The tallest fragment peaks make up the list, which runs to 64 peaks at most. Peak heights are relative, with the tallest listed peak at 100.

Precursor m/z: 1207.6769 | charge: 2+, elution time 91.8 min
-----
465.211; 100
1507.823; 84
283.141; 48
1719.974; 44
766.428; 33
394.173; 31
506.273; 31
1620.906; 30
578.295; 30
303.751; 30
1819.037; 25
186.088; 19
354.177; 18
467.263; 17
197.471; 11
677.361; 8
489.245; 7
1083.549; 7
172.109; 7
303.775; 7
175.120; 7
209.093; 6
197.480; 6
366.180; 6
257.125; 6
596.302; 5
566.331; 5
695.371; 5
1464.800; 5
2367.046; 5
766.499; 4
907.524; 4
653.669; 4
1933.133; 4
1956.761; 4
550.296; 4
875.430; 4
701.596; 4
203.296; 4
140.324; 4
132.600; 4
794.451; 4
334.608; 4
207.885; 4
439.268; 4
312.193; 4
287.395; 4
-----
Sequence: EPGQALVVLPLTITTDFIPSFR
Match confidence: 90%
PTMs: none; Precursor error: +5.6 ppm; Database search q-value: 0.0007; Protein match: Complement C3 (C3, A0A9L0RG95); Protein positions: 581-602; Organism: Equus caballus; Precursor neutral mass: 2413.339 Da
Peak identities:
| m/z | ion |
|---|---|
| 465.211 | b5-18 |
| 1507.823 | y13 |
| 283.141 | PGQ internal |
| 1719.974 | y15 |
| 766.428 | y6 |
| 394.173 | b4-18 |
| 506.273 | y4 |
| 1620.906 | y14 |
| 578.295 | b6-18 |
| 1819.037 | y16 |
| 186.088 | GQ internal |
| 354.177 | PGQA internal |
| 467.263 | PGQAL internal |
| 677.361 | b7-18 |
| 489.245 | y4-17 |
| 1083.549 | y9 |
| 175.120 | y1 |
| 209.093 | b2-18 |
| 257.125 | GQA internal |
| 596.302 | b6 |
| 566.331 | PGQALV internal |
| 695.371 | b7 |
| 907.524 | b9 |
| 794.451 | b8 |
| 312.193 | PLT internal |

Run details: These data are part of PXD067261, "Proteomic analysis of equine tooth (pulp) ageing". Source organism: Equus caballus. Sample details: material: dental pulp of cheek tooth; extract: guanidine hydrochloride extract. For digestion, trypsin was used. Mass spectrometer used: Q Exactive HF.